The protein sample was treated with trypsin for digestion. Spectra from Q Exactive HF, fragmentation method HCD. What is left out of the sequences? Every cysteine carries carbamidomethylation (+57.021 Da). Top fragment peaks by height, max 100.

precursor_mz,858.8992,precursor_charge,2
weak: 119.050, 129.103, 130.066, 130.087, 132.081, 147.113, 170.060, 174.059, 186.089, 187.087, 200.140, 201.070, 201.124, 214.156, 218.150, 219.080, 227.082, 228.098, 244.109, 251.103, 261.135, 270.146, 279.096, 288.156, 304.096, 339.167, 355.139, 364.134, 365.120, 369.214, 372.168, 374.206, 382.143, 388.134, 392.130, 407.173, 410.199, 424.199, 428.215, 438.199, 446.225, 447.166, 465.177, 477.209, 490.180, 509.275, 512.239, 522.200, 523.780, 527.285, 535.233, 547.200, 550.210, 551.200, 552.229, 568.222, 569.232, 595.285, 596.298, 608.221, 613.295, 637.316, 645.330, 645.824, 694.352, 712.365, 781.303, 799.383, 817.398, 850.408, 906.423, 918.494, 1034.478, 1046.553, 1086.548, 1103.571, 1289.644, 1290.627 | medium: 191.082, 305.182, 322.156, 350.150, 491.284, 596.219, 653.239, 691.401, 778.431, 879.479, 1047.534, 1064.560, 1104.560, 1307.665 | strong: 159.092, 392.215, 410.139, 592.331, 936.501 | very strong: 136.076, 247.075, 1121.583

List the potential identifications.
#1 MDYWGQGTSVTVSSAK - almost certain

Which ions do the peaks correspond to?
147.11 y1
218.15 y2
305.18 y3
392.22 y4
491.28 y5
592.33 y6
691.40 y7
778.43 y8
879.48 y9
936.50 y10
1064.56 y11
1121.58 y12
1307.67 y13
247.08 b2
410.14 b3
596.22 b4
653.24 b5
781.30 b6
129.10 y1-H2O
130.09 y1-NH3
200.14 y2-H2O
201.12 y2-NH3
288.16 y3-NH3
374.21 y4-H2O
918.49 y10-H2O
1046.55 y11-H2O
1047.53 y11-NH3
523.78 y11-H2O^2
1103.57 y12-H2O
1104.56 y12-NH3
1289.64 y13-H2O
1290.63 y13-NH3
645.33 y13-H2O^2
645.82 y13-NH3^2
392.13 b3-H2O
219.08 a2
382.14 a3
568.22 a4
186.09 internal GQ
244.11 internal WG
251.10 internal DY-CO
279.10 internal DY
322.16 internal YW-CO
350.15 internal YW
372.17 internal WGQ
407.17 internal YWG
465.18 internal DYW
522.20 internal DYWG
535.23 internal YWGQ
136.08 Y immonium
159.09 W immonium

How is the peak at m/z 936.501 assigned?
The annotation at m/z 936.501 is y10, which stands for the last 10 residues (GTSVTVSSAK), charge 1+.

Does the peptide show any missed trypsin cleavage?
It has none.

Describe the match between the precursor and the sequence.
Compared with the calculated m/z (858.8985), the error amounts to +0.8 ppm.

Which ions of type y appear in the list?
y1, y2, y3, y4, y5, y6, y7, y8, y9, y10, y11, y12 and y13.